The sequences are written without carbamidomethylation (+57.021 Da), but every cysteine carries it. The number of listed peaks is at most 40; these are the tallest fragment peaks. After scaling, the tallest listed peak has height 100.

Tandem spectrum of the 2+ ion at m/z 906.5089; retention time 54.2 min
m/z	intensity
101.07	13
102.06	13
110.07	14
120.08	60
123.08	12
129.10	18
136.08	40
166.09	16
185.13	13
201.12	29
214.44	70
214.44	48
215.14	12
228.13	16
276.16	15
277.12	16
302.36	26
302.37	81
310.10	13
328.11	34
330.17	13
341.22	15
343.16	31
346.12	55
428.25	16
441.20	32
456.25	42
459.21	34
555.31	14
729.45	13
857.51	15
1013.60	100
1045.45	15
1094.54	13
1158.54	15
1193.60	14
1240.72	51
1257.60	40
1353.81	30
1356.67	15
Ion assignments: {"immonium Q": 101.07, "a1+": 102.06, "y1-H2O+": 129.10, "y2+": 276.16, "b3-H2O+": 328.11, "int. SEI": 330.17, "int. IIN": 341.22, "b3+": 346.12, "b4-H2O+": 441.20, "b4+": 459.21, "y6+": 729.45, "y7+": 857.51, "y9+": 1013.60, "y11+": 1240.72, "y12+": 1353.81}
Sequence: ESEIINLGVQLNLIEK (confidence 0.90)
Calculated mass: 1811.0040 Da
Bonds covered: 7 of 15
Source protein: Protein RecA (recA, Q05358)
Taxon: Legionella pneumophila

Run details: Sampled organism(s): Legionella pneumophila. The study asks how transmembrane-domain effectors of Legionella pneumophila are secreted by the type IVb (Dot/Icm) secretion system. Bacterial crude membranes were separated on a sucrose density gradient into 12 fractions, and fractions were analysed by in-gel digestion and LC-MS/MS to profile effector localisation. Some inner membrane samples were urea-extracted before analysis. For digestion, trypsin was used. The measurements used Q Exactive as the mass spectrometer and HCD for fragmentation.